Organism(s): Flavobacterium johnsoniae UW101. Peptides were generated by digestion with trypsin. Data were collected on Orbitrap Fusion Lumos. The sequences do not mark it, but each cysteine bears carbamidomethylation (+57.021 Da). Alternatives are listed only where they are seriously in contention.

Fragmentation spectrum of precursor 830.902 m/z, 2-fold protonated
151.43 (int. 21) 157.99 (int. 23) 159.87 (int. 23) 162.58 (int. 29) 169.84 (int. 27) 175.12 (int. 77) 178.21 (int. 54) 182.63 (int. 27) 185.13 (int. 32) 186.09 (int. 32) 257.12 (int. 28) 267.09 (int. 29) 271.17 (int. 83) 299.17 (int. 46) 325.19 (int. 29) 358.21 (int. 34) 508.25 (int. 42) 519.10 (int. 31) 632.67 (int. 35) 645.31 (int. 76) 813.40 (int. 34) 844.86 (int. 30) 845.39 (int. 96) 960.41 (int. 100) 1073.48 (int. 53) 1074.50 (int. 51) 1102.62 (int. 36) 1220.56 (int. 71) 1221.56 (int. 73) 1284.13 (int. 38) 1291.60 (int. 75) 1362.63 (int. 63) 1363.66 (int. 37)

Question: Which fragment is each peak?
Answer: 175.12: y1, 508.25: y4, 645.31: y5, 845.39: y7, 960.41: y8, 1073.48: y9, 1220.56: y10, 1291.60: y11, 1362.63: y12, 186.09: b3, 299.17: b4, 271.17: a4, 185.13: internal IA, 1221.56: y10 M+1

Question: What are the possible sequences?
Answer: AGGIAAFIDAEHAFDR
Match confidence: 0.99

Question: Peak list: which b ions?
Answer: b3 and b4.

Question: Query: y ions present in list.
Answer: y1, y4, y5, y7, y8, y9, y10, y11 and y12.

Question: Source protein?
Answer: Protein RecA (recA, A5FLA2), residues 88 to 103.